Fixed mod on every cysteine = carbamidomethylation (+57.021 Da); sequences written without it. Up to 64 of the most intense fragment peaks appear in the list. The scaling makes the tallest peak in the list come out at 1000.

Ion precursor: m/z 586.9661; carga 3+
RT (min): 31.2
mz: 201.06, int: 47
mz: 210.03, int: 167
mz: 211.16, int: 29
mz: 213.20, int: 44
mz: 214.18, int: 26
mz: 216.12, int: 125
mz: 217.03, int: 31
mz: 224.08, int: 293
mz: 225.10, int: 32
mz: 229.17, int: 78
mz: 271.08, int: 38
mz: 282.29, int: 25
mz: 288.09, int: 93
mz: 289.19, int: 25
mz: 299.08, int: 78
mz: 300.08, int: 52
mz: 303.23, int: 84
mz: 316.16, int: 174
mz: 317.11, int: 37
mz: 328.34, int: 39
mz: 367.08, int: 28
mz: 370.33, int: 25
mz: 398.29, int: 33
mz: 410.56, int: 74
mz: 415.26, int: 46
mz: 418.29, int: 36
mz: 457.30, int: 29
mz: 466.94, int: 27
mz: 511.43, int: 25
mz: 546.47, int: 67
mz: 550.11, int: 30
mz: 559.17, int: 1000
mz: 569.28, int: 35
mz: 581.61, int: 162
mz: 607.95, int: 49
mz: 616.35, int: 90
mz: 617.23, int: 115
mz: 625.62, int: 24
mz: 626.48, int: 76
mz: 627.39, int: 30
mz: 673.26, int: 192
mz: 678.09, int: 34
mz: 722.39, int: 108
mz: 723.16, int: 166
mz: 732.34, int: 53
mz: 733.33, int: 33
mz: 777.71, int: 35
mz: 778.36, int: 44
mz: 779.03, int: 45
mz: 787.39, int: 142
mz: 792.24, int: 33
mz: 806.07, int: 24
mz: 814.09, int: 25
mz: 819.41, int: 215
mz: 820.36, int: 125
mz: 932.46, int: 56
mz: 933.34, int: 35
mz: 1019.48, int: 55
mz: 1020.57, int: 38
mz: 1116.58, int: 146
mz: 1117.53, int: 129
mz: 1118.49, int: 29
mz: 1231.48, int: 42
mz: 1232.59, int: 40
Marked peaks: {"y2 +RK": 303.23, "y3 +N(deam)": 418.29, "y5 +WQ": 732.34, "y6 +S": 819.41, "y7 +I": 932.46, "y7²⁺": 466.94, "y8 +S": 1019.48, "y9 +P": 1116.58, "y9²⁺": 559.17, "y10²⁺ +D": 616.35, "y11²⁺ +L": 673.26, "y13²⁺ +EV": 787.39, "b2 +WE": 316.16, "b3 +V": 415.26, "a2": 288.09, "y12²⁺ or b6-H2O": 722.39, "y5 13C": 733.33, "y6 13C": 820.36, "y7 13C": 933.34, "y8 13C": 1020.57, "y9 13C": 1117.53}
Proposed peptide: WEVLDPSISWQN(deam)RK [98%]
Mods: deamidation on N12 | Molecular formula: C80H119N21O24 | Mass error: +1.6 ppm | Intensity explained: 54% | Backbone bonds with an ion: 11 of 13 | Protein's organism: Caenorhabditis elegans | Neutral mass: 1757.876 Da | Order not shown by the fragments: W10-Q11, R13-K14

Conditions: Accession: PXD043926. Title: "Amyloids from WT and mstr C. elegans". Material from Caenorhabditis elegans was analysed. Young adult worms homogenized in NP-40 lysis buffer, Benzonase-treated; insoluble pellet washed, amyloids recovered in water washes and salted out with 200 mM NaCl; trypsin and chymotrypsin digestion; Orbitrap Fusion Lumos LC-MS/MS. Sample conditions: strain: N2; genotype: wild type; material: whole worms; time: young adult; extract: amyloid enrichment (water-recovered, NaCl-precipitated insoluble fraction). The protease used was trypsin. Measured on Orbitrap Fusion Lumos (HCD). Fragment m/z values are accurate only to about 0.5.